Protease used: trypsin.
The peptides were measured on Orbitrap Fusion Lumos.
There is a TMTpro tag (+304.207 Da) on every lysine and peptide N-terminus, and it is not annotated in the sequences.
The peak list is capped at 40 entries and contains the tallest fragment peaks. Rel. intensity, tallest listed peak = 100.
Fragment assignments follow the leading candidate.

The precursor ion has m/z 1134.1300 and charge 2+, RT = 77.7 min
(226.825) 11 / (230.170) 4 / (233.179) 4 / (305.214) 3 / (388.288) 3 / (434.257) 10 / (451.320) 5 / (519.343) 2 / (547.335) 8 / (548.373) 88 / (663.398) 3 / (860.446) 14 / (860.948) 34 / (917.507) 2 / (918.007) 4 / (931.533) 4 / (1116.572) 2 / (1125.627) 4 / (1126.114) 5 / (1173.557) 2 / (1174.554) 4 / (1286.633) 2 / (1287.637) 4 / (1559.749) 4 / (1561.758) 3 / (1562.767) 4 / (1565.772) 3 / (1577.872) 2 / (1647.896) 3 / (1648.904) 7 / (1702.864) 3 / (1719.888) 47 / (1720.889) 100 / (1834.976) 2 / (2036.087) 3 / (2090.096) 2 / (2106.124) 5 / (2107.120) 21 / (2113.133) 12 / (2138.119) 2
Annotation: y1 (451.32); y2 (548.37); y3 (663.40); y13^2+ (917.51); b1 (434.26); b2 (547.34); b5 (931.53); b12 (1719.89); b12^2+ (860.45); b12-17 (1702.86); a2 (519.34); prec-17^2+ (1125.63); whole tag (305.21)
Leading candidate: EIPMRPGQLFMDPK [0.90]
Mods: only the fixed ones
Molecular formula: C90[13C]14H169N21[15N]4O26S2
Share of listed intensity explained: 43%
Bond coverage: 6 of 13
Measured neutral mass: 2266.245 Da
Stretches of unproven order: P3-R5, P6-M11